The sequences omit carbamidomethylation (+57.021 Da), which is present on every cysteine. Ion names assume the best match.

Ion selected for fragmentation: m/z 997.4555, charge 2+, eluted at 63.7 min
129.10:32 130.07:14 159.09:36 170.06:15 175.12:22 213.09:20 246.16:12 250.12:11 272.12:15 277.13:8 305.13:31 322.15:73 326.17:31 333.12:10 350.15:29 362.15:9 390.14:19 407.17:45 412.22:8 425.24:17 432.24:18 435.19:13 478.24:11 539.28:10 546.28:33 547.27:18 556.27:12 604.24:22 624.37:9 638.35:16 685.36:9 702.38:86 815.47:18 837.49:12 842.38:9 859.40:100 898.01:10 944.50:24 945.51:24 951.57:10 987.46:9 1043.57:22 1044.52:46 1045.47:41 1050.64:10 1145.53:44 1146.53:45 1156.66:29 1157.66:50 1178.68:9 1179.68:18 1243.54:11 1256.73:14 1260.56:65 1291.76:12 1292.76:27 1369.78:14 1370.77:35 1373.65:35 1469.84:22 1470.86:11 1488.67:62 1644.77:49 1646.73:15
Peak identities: 859.40 y7 | 322.15 a2 | 1260.56 y11 | 1488.67 y13 | 1644.77 y15 | 407.17 b3 | 1146.53 y10 | 1045.47 y9 | 159.09 imm W | 1373.65 y12 | 546.28 y4 | 350.15 b2 | 175.12 y1 | 432.24 y3 | 272.12 GVD internal | 435.19 YGVD internal | 246.16 y2 | 1243.54 y11-NH3 | 842.38 y7-NH3
Match: WYGVDLNTGQ[Deamidated]PTDNWAR
Assignment confidence: 0.65
Runners-up: WYGVDLN[Deamidated]TGQPTDNWAR, probability 0.20
The fragments leave the site open.
Neutral mass: 1992.896 Da

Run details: Recorded for this sample: organism: Metallosphaera javensis; material: whole cells; treatment: none (host monoculture). Digestion enzyme: trypsin. Spectra were acquired by HCD fragmentation; the instrument was Orbitrap Exploris 480.